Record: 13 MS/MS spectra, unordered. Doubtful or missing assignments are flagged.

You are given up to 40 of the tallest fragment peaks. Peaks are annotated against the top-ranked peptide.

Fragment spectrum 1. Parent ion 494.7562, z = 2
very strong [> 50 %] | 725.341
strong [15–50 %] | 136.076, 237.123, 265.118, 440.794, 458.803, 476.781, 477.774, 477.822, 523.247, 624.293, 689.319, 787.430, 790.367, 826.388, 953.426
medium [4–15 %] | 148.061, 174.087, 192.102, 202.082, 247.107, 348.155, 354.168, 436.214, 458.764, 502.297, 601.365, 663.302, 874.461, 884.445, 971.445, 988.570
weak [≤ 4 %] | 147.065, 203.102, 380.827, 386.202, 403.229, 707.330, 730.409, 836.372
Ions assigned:
403.23 y3
502.30 y4
601.37 y5
730.41 y6
787.43 y7
874.46 y8
202.08 b2
386.20 y3-NH3
174.09 a2
Match: NSGEVVQQK
Confidence: strong, 90%
Chemical formula: C40H69N13O16
Share of listed intensity explained: 13%

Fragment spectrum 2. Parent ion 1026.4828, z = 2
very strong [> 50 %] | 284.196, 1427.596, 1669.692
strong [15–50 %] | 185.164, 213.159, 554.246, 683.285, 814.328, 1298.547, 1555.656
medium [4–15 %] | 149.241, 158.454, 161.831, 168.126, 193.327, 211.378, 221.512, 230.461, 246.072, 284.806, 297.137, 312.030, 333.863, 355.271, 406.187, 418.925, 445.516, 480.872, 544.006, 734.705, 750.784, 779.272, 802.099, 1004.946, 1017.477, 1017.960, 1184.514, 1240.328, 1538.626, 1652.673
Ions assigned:
554.25 y4
683.29 y5
814.33 y6
1184.51 y9
1298.55 y10
1427.60 y11
1555.66 y12
1669.69 y13
213.16 b2
284.20 b3
1538.63 y12-NH3
1652.67 y13-NH3
185.16 a2
1017.48 p-H2O^2
1017.96 p-NH3^2
Match: VLAVNQENEQLMEDYEK
Confidence: very strong, 99%
Chemical formula: C87H138N22O33S
Share of listed intensity explained: 71%

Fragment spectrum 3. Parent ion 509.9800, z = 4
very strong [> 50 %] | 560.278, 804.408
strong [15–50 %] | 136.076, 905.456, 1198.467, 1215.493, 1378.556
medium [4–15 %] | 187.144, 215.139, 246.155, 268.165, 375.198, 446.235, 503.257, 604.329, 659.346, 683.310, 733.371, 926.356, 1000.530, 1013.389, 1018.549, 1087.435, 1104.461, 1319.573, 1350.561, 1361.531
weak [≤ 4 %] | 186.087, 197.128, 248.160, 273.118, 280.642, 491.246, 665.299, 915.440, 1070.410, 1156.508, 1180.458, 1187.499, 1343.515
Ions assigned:
246.16 y2
560.28 y5
280.64 y5^2
659.35 y6
1378.56 b12
1361.53 b12-NH3
1350.56 a12
Match: [-17.0265]-QHNQLEDAQEDSVQEGAR
Confidence: weak, 40%
Close rivals: ADEKMEEGGMLANSAGAAER [very weak, 20%]; something else [weak, 40%]
More than one sequence is compatible with the scan.

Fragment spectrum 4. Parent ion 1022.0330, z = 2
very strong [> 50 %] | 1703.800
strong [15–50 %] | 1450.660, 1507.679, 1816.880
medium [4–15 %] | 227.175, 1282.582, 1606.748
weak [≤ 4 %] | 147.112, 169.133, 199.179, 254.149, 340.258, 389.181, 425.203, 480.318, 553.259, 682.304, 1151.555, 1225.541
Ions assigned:
147.11 y1
425.20 y3
553.26 y4
682.30 y5
1225.54 y10
1450.66 y13
1507.68 y14
1606.75 y15
1703.80 y16
1816.88 y17
227.18 b2
340.26 b3
199.18 a2
254.15 internal-PVG
Match: LILPVGPAGGNQMLEQYDK
Confidence: very strong, 99%
Chemical formula: C91H147N23O28S
Share of listed intensity explained: 96%

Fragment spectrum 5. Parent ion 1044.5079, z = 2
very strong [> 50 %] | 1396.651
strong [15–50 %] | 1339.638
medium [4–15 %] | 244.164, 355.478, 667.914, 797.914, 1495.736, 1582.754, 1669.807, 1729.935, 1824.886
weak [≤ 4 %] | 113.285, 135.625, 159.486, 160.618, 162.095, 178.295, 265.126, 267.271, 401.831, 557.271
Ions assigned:
244.16 y2
557.27 y11^2
1339.64 y13
1396.65 y14
1495.74 y15
1582.75 y16
1669.81 y17
Match: ATFVSSVGPESSSGLSSYTPK
Confidence: strong, 90%
Chemical formula: C91H142N22O34
Share of listed intensity explained: 74%

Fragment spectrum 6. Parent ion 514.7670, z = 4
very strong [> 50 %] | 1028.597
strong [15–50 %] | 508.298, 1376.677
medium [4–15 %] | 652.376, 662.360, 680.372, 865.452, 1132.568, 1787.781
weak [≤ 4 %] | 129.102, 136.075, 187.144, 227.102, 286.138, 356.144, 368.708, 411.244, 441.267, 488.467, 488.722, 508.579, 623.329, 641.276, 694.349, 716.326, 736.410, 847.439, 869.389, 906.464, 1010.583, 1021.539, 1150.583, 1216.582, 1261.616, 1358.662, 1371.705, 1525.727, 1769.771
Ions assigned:
411.24 y3
508.30 y4
623.33 y5
736.41 y6
368.71 y6^2
865.45 y7
1021.54 y9
1150.58 y10
1376.68 y12
680.37 b6
906.46 b8
847.44 y7-H2O
1132.57 y10-H2O
1261.62 y11-H2O
1358.66 y12-H2O
662.36 b6-H2O
187.14 a2
652.38 a6
227.10 internal-PE
286.14 internal-EGV
356.14 internal-PEE
641.28 internal-PEEGVE
Match: TLQHSLPEEGVELDPHVR
Confidence: strong, 90%
Chemical formula: C89H142N26O30
Share of listed intensity explained: 45%

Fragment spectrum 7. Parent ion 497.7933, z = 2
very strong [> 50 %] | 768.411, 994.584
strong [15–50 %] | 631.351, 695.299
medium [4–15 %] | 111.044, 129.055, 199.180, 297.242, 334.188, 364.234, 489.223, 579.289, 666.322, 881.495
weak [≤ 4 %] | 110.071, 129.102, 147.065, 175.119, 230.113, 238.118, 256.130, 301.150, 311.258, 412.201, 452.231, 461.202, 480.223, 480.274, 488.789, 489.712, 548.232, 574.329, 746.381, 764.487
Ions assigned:
175.12 y1
574.33 y5
631.35 y6
768.41 y7
881.50 y8
364.23 b3
199.18 a2
488.79 p-H2O^2
994.58 p
110.07 immonium H
Match: LLHGNALTR
Confidence: very strong, 99%
Chemical formula: C43H75N15O12
Share of listed intensity explained: 72%

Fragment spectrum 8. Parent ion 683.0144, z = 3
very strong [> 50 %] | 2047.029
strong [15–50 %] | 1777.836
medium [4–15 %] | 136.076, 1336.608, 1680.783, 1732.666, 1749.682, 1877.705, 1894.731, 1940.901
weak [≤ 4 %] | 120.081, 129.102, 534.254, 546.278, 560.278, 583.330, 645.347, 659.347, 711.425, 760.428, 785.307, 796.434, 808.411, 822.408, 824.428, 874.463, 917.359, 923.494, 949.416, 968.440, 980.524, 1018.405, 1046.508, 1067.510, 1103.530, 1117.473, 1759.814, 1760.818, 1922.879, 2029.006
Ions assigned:
546.28 y5
645.35 y6
808.41 y7
968.44 y8
1067.51 y9
534.25 y9^2
1336.61 y12
583.33 b5
711.43 b6
980.52 b9
2047.03 p
136.08 immonium Y
Match: RNVNVKPGDVC[+57.0215]YVAGWGR
Confidence: strong, 90%
Chemical formula: C89H139N29O25S
Share of listed intensity explained: 55%

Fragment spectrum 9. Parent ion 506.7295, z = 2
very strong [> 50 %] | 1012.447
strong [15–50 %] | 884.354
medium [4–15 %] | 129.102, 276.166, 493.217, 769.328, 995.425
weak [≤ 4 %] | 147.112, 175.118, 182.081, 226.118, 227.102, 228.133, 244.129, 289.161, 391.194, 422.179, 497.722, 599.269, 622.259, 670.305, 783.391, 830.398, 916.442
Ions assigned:
175.12 y1
422.18 y3
493.22 y4
622.26 y5
769.33 y6
884.35 y7
244.13 b2
391.19 b3
226.12 b2-H2O
227.10 b2-NH3
497.72 p-H2O^2
1012.45 p
Match: KDFEASC[+57.0215]R
Confidence: very strong, 99%
Chemical formula: C41H65N13O15S
Share of listed intensity explained: 78%

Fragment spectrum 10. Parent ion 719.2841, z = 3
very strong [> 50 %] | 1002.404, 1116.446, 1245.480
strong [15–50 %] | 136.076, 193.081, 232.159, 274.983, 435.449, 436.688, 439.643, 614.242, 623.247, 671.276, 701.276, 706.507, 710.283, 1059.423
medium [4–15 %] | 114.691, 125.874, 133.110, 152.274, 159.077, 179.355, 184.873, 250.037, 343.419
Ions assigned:
614.24 y11^2
1245.48 b12
Match: [-17.0265]-QTESNPAMSNSDEESNGTM[+15.9949]K
Confidence: very weak, 35%
Close rivals: [-17.0265]-QTESNPAM[+15.9949]SNSDEESNGTMK [very weak, 25%]; something else [weak, 40%]
Positional isomers that this scan does not fully resolve.

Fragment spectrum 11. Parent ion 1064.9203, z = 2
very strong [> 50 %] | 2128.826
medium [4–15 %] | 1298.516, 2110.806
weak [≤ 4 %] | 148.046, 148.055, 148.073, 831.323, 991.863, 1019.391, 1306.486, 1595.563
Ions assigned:
1298.52 y11
831.32 b9
1019.39 b11
1306.49 b14
1595.56 b16
991.86 b19^2
2128.83 p
Match: GSDRDGGADGMSAEC[+57.0215]EC[+57.0215]NIK
Confidence: strong, 90%
Chemical formula: C79H129N27O36S3
Share of listed intensity explained: 92%

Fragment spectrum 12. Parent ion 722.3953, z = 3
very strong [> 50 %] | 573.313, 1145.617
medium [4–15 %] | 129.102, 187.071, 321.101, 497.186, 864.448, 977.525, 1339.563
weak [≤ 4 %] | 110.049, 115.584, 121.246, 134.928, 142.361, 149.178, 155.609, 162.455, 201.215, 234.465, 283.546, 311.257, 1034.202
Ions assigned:
1145.62 y9
573.31 y9^2
187.07 b2
Match: GELRPADLPAIISTWQELR
Confidence: weak, 50%
Close rivals: something else [weak, 50%]

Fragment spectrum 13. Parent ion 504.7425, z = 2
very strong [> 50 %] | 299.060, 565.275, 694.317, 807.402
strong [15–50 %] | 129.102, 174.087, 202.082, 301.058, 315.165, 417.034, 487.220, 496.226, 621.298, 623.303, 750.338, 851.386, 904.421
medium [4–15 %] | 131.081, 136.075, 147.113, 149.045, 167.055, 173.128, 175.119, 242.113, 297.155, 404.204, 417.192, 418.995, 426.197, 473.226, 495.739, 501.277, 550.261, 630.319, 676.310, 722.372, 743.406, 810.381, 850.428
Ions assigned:
175.12 y1
565.28 y5
694.32 y6
807.40 y7
404.20 y7^2
202.08 b2
315.17 b3
501.28 y5-CH4SO
630.32 y6-CH4SO
676.31 y6-H2O
743.41 y7-CH4SO
297.16 b3-H2O
426.20 b4-H2O
174.09 a2
495.74 p-H2O^2
496.23 p-NH3^2
Match: NSLESM[+15.9949]GVR
Confidence: very strong, 99%
Chemical formula: C39H69N13O16S
Share of listed intensity explained: 49%

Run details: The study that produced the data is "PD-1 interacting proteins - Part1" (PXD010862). Species sampled: Mus musculus. The study identifies proteins interacting with the coinhibitory receptor PD-1 in primary mouse CD4+ effector T cells by affinity purification of endogenously Twin-Strep-tagged PD-1 followed by mass spectrometry. Cells from PD-1-OST knock-in mice and from wild-type control mice were left unstimulated or treated with pervanadate for 2, 5 or 15 min, in three independent biological replicates. Short-term expanded CD4+ T cells were lysed in n-dodecyl-β-maltoside buffer. Affinity purification was on Strep-Tactin beads with D-biotin elution, then tryptic digestion. Analysis was on an Orbitrap Fusion Lumos using DDA HCD for the spectral library and SWATH-MS for quantification. Digestion enzyme: trypsin. The mass spectrometer was Orbitrap Fusion Lumos. These are deconvoluted peaks, so an ion of higher charge, the precursor included, can appear at its 1+ m/z.